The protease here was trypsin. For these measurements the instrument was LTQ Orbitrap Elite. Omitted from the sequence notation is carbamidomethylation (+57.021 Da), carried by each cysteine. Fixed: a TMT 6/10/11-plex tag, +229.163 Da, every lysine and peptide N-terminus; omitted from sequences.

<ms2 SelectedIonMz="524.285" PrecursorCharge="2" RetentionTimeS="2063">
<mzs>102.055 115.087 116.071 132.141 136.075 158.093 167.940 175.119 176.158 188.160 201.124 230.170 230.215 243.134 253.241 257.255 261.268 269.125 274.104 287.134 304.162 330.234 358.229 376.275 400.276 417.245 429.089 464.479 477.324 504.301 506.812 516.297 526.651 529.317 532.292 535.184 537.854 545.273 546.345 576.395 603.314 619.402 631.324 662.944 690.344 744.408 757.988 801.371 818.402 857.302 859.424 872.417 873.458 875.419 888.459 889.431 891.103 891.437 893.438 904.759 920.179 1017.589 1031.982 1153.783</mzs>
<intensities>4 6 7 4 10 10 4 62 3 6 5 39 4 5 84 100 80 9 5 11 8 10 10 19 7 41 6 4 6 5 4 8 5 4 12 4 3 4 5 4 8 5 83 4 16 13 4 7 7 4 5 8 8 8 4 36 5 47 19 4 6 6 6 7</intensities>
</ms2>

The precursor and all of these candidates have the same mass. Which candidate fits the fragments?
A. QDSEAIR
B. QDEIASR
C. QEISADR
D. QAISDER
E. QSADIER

Answer: E
How many b and y ions does each candidate match? 4 for A, 4 for B, 4 for C, 6 for D and 10 for E.

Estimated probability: 99%
Fragment matches: y_1 +R = 175.119, y_2 +E = 304.162, y_3 +I = 417.245, y_5 +AD = 603.314, y_6 +S = 690.344, b_1 +Q = 358.229, b_3 +SA = 516.297, b_4 +D = 631.324, b_5 +I = 744.408, b_6 +E = 873.458, y_1-17 = 158.093, y_2-17 = 287.134, a_1 = 330.234, internal SAD = 274.104, imm. E = 102.055, whole tag = 230.170